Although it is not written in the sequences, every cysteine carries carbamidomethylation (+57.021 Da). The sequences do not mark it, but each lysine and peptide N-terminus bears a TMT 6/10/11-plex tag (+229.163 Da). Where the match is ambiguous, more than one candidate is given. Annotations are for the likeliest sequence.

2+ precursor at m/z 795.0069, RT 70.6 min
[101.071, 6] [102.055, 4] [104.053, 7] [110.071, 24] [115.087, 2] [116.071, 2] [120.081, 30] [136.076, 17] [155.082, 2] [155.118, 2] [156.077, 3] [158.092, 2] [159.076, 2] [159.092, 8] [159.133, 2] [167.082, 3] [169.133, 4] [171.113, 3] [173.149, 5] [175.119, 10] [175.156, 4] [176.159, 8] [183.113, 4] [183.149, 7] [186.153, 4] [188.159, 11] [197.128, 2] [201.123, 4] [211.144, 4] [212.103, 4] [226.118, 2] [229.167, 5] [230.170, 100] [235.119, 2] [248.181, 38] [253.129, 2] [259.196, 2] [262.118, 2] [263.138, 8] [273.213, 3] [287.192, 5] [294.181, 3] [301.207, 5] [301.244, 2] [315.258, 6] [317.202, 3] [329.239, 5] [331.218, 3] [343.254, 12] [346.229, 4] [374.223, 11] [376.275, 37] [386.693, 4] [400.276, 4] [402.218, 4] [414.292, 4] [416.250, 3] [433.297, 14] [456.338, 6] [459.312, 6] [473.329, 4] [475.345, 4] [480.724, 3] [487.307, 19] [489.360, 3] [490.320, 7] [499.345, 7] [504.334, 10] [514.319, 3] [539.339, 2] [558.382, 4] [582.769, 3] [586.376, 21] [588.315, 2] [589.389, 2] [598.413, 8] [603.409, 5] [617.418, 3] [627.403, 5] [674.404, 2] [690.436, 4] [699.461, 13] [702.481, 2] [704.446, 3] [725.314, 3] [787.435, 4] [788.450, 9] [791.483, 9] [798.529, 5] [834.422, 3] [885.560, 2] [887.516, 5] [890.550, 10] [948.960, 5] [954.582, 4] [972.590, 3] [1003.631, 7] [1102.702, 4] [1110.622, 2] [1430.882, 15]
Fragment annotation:
230.170,whole tag
259.196,a1
287.192,b1
346.229,a2
374.223,b2
376.275,y1
433.297,y2
459.312,a3
487.307,b3
504.334,y3
558.382,a4
586.376,b4
617.418,y4
699.461,b5
704.446,y5
791.483,y6
798.529,b6
885.560,b7
890.550,y7
954.582,b8-H2O
972.590,b8
1003.631,y8
1102.702,y9
Proposed sequence: GSLVIVSSLAGK [0.99]
Mods: only the fixed ones; Theoretical neutral mass: 1587.9965 Da; Precursor mass error: +1.7 ppm; Share of listed intensity explained: 41%; Bonds covered: 11 of 11; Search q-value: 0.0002; Observed mass: 1587.999 Da
Apparently also in the isolation window: IIFVVGGPGSGK [z=2] - b2 456.338, b3 603.409, y5 674.404, y7 788.450, y8 887.516

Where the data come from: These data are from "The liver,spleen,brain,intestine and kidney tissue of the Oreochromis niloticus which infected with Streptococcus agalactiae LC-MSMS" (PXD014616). The sample derives from Oreochromis niloticus niloticus. Tissue lysis in urea/SDS, reduction, alkylation, trypsin digestion, TMT labelling, pooling, high-pH reversed-phase fractionation, then nanoLC C18 with Q Exactive MS/MS (m/z 350-1300). Recorded for this sample: fraction: 10. enzyme=trypsin. Mass spectrometer Q Exactive, fragmentation HCD.